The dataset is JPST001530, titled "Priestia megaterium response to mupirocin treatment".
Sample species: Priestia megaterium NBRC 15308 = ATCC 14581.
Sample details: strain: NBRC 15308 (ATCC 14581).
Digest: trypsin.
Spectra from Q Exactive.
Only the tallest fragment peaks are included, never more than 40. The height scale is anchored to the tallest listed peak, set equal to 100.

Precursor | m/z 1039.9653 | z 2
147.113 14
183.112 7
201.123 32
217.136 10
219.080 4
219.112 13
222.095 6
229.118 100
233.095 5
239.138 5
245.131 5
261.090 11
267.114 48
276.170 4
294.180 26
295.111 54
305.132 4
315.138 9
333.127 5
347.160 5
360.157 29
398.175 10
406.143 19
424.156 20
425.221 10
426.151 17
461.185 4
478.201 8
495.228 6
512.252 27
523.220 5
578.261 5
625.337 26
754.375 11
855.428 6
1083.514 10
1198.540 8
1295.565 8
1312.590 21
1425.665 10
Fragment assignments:
m/z 147.113: y1+
m/z 201.123: a2+
m/z 217.136: internal-MI-CO
m/z 219.080: internal-SM
m/z 229.118: b2+
m/z 233.095: internal-EM-CO
m/z 245.131: internal-MI
m/z 261.090: internal-EM
m/z 267.114: internal-MY-CO
m/z 276.170: y2-H2O+
m/z 294.180: y2+
m/z 295.111: internal-MY
m/z 360.157: b3+
m/z 406.143: internal-EMY-H2O
m/z 424.156: internal-EMY
m/z 425.221: y3+
m/z 426.151: internal-MYM
m/z 495.228: y4-NH3+
m/z 512.252: y4+
m/z 523.220: b4+
m/z 625.337: y5+
m/z 754.375: y6+
m/z 855.428: y7+
m/z 1083.514: y9+
m/z 1198.540: y10+
m/z 1295.565: y11-NH3+
m/z 1312.590: y11+
m/z 1425.665: y12+
Ranked matches:
  VEMYMINDNNTELSMFK | 99%
Modified residues: none
Theoretical neutral mass: 2077.9159 Da
Mass error: +0.1 ppm
Matched intensity: 87%
Bonds covered: 14 of 16
Taxon: Priestia megaterium
Precursor neutral mass: 2077.916 Da